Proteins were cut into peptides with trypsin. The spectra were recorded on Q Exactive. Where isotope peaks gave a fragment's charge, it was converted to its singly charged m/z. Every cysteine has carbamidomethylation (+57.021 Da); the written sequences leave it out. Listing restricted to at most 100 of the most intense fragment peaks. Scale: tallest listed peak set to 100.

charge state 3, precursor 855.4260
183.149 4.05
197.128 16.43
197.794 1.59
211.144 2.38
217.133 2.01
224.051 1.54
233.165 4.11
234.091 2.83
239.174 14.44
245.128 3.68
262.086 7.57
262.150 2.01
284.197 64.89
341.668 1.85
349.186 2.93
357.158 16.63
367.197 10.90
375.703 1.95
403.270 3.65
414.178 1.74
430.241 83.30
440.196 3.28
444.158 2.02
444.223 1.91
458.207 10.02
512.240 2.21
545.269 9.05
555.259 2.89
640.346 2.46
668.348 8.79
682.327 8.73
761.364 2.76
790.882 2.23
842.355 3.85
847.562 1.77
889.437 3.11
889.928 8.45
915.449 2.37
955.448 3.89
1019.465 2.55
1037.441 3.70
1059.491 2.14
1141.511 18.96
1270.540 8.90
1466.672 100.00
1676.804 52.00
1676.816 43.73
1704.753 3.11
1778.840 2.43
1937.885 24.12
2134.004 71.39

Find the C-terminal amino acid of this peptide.
It is arginine (R).

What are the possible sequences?
GLLFPVCTPLPVEGELCHDPASR
Estimated confidence: near certain

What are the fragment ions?
internal PL-CO = 183.15, internal PV = 197.13, internal PL = 211.14, internal CT-CO = 234.09, y2-NH3+ = 245.13, internal CT = 262.09, y2+ = 262.15, b3+ = 284.20, y6++ = 341.67, internal PVC = 357.16, y4+ = 430.24, internal PVCT = 458.21, internal PVEGE = 512.24, y5+ = 545.27, internal PVCTP = 555.26, internal PVCTPL = 668.35, y6+ = 682.33, y7+ = 842.36, y16++ = 889.44, y8+ = 955.45, y10+ = 1141.51, y11+ = 1270.54, y13+ = 1466.67, y15+ = 1676.80, y17+ = 1937.89, y19+ = 2134.00